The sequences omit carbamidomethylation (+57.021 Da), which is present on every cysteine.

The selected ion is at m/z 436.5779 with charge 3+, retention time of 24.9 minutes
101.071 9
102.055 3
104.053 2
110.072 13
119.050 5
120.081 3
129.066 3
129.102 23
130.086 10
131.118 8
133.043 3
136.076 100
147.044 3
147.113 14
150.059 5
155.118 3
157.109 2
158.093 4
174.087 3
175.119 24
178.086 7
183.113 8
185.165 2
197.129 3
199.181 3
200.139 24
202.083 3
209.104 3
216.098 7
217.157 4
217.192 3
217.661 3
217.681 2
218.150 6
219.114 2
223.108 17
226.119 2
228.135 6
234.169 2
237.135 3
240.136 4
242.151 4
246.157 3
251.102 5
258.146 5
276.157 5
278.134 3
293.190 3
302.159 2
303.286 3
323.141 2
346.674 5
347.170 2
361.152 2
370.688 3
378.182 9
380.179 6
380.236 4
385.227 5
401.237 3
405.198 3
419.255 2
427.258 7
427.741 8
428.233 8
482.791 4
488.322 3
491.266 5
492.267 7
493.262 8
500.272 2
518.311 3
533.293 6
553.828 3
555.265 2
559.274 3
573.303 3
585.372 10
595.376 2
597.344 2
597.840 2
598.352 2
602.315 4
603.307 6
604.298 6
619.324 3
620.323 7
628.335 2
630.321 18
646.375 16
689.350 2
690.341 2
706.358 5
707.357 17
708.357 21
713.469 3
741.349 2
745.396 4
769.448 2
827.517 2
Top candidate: NSAAHNKPSLIR (very likely)
Modified residues: none | Theoretical neutral mass: 1306.7106 Da | Precursor mass error: +1.0 ppm | Matched intensity: 13% | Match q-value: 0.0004 | Protein match: Cullin-associated NEDD8-dissociated protein 1 (CAND1, Q86VP6) | Neutral mass: 1306.712 Da | Residues whose order the peaks leave open: S9-I11
Peaks accounted for:
110.072	H immonium
157.109	y1-H2O
158.093	y1-NH3
174.087	a2
175.119	y1
202.083	b2
293.190	y5^2
482.791	y8^2
488.322	y4
518.311	y9^2
553.828	y10^2
585.372	y5
597.344	y11^2
713.469	y6
827.517	y7

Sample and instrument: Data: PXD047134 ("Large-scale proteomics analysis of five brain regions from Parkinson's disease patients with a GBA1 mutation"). Material from Homo sapiens was analysed. The sample: material: brain tissue; clinical group: idiopathic Parkinson's disease. Cleavage enzyme: trypsin. Fragmentation was carried out by HCD, with Q Exactive HF as the instrument.